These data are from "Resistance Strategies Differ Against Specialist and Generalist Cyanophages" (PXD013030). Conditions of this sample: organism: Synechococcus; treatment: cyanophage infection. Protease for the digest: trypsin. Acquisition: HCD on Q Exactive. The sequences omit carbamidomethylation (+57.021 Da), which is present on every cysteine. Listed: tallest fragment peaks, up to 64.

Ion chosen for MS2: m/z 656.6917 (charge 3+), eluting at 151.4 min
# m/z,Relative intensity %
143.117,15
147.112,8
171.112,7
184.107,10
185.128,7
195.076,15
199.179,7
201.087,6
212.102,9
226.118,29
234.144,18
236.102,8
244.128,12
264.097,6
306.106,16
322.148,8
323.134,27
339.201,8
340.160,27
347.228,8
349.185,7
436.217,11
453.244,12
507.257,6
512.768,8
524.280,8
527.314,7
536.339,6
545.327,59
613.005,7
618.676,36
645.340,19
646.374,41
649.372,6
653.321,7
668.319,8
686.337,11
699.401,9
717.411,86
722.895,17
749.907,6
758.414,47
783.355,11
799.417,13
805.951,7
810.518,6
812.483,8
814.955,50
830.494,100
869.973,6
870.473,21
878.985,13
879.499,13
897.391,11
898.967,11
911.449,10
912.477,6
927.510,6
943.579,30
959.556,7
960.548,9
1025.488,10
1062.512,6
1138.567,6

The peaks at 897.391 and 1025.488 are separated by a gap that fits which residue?
The peaks are 128.097 apart, matching lysine (K) with residue mass 128.095.

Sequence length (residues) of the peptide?
It has 18 residues.

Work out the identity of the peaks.
147.112 = y(1) +K; 234.144 = y(2) +S; 347.228 = y(3) +L; 545.327 = y(5) +PT; 646.374 = y(6) +T; 717.411 = y(7) +A; 830.494 = y(8) +L; 943.579 = y(9) +I; 536.339 = y(10)++ +K; 722.895 = y(13)++ +EED; 758.414 = y(14)++ +A; 814.955 = y(15)++ +L; 878.985 = y(16)++ +Q; 927.510 = y(17)++ +P; 618.676 = y(17)+++; 212.102 = b(2) +NP; 340.160 = b(3) +Q; 453.244 = b(4) +L; 524.280 = b(5) +A; 653.321 = b(6) +E; 897.391 = b(8) +ED; 1025.488 = b(9) +K; 1138.567 = b(10) +I; 527.314 = y(5)-H2O; 699.401 = y(7)-H2O; 812.483 = y(8)-H2O; 649.372 = y(12)-H2O++; 749.907 = y(14)-NH3++; 805.951 = y(15)-H2O++; 869.973 = y(16)-H2O++; 870.473 = y(16)-NH3++; 195.076 = b(2)-NH3; 322.148 = b(3)-H2O; 323.134 = b(3)-NH3; 436.217 = b(4)-NH3; 507.257 = b(5)-NH3; 184.107 = a(2); 185.128 = int(LA); 201.087 = int(AE); 226.118 = int(PQ); 244.128 = int(DK); 339.201 = int(PQL); 668.319 = int(PQLAEE)

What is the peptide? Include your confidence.
NPQLAEEDKILATPTLSK
Chance of being right: 0.99